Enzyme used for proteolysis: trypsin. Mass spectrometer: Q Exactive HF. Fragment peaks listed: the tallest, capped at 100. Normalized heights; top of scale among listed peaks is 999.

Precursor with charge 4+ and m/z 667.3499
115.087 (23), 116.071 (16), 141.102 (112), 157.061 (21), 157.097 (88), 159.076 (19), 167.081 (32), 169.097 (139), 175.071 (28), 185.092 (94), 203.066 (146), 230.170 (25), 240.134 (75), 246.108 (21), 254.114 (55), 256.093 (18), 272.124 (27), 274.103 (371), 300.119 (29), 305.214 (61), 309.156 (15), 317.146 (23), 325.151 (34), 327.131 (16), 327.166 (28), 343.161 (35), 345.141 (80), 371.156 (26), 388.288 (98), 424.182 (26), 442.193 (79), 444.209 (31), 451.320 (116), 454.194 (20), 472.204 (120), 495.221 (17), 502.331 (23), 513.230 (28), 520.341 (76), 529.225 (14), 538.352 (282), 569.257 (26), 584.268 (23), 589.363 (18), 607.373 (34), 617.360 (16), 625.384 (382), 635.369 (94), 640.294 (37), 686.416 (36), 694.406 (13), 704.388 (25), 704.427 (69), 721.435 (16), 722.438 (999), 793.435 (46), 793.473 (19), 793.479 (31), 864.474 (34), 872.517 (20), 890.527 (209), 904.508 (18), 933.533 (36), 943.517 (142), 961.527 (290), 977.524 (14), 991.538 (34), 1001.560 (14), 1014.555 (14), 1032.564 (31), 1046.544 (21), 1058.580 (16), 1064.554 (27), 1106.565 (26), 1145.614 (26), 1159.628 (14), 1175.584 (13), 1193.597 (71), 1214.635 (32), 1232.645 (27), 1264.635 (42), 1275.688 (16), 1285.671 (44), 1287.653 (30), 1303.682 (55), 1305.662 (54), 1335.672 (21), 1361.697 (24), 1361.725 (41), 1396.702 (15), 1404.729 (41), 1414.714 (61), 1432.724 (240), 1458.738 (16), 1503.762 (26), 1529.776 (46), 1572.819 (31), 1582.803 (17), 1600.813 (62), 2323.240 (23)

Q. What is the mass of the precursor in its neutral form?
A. 2665.370 Da. Working: subtract the proton mass 1.00728 from the m/z, then multiply by 4.

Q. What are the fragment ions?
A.
451.320	y1
538.352	y2
625.384	y3
722.438	y4
793.473	y5
890.527	y6
1361.725	y11
203.066	b2
274.103	b3
345.141	b4
442.193	b5
513.230	b6
584.268	b7
1305.662	b11
520.341	y2-H2O
607.373	y3-H2O
704.427	y4-H2O
872.517	y6-H2O
1001.560	y7-H2O
1159.628	y9-H2O
256.093	b3-H2O
327.131	b4-H2O
424.182	b5-H2O
495.221	b6-H2O
1287.653	b11-H2O
175.071	a2
246.108	a3
317.146	a4
141.102	AP-CO internal
157.097	PS-CO internal
159.076	AS internal
167.081	PS-H2O internal
169.097	AP internal
185.092	PS internal
240.134	AAP internal
254.114	PSS-H2O internal
272.124	PSS internal
327.166	PAAS internal
343.161	PSSA internal
472.204	PSSAE internal
529.225	PAASDS internal
569.257	PSSAEP internal
617.360	DSK[TMTpro]-H2O internal
635.369	DSK[TMTpro] internal
305.214	intact tag

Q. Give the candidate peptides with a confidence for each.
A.
- SDAAPAASDSK[TMTpro]PSSAEPAPSSK[TMTpro] (confident, 99%)